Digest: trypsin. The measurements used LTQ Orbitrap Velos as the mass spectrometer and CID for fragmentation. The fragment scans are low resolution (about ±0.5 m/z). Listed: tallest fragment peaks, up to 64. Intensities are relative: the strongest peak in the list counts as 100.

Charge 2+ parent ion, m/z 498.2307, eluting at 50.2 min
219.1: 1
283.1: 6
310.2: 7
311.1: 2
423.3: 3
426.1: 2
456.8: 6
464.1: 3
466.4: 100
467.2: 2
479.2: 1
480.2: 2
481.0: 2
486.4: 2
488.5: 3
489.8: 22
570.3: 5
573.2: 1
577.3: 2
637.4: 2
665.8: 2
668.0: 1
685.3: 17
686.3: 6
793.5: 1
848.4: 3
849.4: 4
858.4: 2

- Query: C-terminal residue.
  Lysine (K)

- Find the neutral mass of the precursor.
  994.447 Da, the result of (m/z minus 1.00728) times 2.

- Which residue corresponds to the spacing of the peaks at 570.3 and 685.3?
  Gap 115.0: aspartate (D), residue mass 115.0.

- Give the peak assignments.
  310.2	y2+ +YK
423.3	y3+ +L
570.3	y4+ +F
685.3	y5+ +D
848.4	y6+ +Y
311.1	b2+ +M[+15.9949]Y
426.1	b3+ +D
573.2	b4+ +F
849.4	b6+ +LY
283.1	a2+

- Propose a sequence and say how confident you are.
  M[+15.9949]YDFLYK
Posterior probability: 0.99
Lower-ranked matches: none

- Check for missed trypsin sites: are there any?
  None present.

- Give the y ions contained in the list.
  y2, y3, y4, y5 and y6.

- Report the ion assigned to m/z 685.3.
  Ion y5+ is the peak at m/z 685.3: the last 5 residues (DFLYK), charge 1+.